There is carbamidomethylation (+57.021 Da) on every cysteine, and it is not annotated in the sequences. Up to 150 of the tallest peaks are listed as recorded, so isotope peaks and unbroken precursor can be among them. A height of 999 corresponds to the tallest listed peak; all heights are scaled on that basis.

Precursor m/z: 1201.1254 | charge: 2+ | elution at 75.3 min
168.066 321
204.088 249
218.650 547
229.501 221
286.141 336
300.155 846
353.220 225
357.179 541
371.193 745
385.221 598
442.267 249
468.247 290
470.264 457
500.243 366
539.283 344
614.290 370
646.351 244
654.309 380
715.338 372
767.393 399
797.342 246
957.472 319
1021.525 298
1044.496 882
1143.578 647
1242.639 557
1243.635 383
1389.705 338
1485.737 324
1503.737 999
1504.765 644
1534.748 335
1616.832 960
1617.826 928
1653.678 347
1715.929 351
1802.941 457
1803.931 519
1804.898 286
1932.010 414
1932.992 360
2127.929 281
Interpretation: AIDAVESVINFVVSEITGGDHTK
Conf.: near certain
Lower-ranked matches: none in contention
Mods: none
Molecular formula: C105H169N27O37
Calculated mass: 2400.2173 Da
Backbone bonds with an ion: 16 of 22
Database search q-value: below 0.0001
From protein: Apolipophorins (Q9U943)
Precursor neutral mass: 2400.236 Da
Residues the ladder does not order: A1-D3, E15-I16, H21-K23
What each peak is: internal-DAV at 286.141, b3 at 300.155, b4 at 371.193, y3 at 385.221, a5 at 442.267, b5 at 470.264, y4 at 500.243, y6 at 614.290, y7 at 715.338, b8-H2O at 767.393, y9 at 957.472, y10 at 1044.496, y11 at 1143.578, y12 at 1242.639, y12 isotope at 1243.635, y13 at 1389.705, y14-H2O at 1485.737, y14 at 1503.737, y15 at 1616.832, y15 isotope at 1617.826, y16 at 1715.929, y17 at 1802.941, y17 isotope at 1803.931

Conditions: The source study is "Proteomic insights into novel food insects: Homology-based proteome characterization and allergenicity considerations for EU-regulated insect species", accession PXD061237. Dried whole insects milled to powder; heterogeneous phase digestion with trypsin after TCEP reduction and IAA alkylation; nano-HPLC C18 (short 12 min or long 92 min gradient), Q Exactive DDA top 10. Recorded for this sample: material: dried whole insect powder. The proteins had been digested by trypsin. Note that the instrument was Q Exactive HF.